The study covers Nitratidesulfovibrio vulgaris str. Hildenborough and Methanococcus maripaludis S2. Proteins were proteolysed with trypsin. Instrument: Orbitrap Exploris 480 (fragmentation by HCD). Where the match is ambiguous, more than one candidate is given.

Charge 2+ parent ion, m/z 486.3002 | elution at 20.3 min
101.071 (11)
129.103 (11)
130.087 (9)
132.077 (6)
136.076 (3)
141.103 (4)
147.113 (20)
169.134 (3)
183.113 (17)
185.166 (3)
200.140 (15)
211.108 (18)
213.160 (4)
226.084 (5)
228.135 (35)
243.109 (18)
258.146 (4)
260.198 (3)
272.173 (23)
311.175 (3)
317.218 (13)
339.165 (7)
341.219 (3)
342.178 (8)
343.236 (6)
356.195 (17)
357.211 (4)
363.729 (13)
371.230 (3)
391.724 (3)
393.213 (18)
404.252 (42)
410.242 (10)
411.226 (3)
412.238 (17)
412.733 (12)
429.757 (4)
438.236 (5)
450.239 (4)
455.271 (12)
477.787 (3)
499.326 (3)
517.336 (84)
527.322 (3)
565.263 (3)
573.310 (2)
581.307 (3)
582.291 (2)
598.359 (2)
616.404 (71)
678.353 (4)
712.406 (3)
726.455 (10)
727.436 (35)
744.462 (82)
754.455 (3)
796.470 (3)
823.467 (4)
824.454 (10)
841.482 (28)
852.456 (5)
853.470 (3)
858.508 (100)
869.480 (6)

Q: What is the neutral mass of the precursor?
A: By the relation M = (m/z − 1.00728) × 2, M is 970.586 Da.

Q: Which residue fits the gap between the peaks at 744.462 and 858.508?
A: The residue mass of asparagine (N) is 114.043, which matches the gap of 114.046.

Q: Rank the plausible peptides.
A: INQVLSGIK
Probability: 0.99

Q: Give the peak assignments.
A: [(858.508, "y8"), (517.336, "y5"), (744.462, "y7"), (616.404, "y6"), (404.252, "y4"), (727.436, "y7-NH3"), (228.135, "b2"), (841.482, "y8-NH3"), (147.113, "y1"), (211.108, "b2-NH3"), (243.109, "NQ internal"), (356.195, "b3"), (200.140, "a2"), (317.218, "y3"), (363.729, "y7-H2O(2+)"), (101.071, "imm Q"), (129.103, "y1-H2O"), (726.455, "y7-H2O"), (130.087, "y1-NH3"), (342.178, "NQV internal"), (339.165, "b3-NH3"), (438.236, "b4-NH3"), (429.757, "y8(2+)"), (357.211, "VLSG internal"), (213.160, "VL internal"), (258.146, "LSG internal"), (260.198, "y2"), (712.406, "b7"), (477.787, "p-NH3(2+)"), (185.166, "VL-CO internal"), (499.326, "y5-H2O"), (341.219, "QVL internal"), (371.230, "LSGI internal")]

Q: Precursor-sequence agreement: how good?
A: The computed m/z is 486.2978; the error is therefore +4.8 ppm.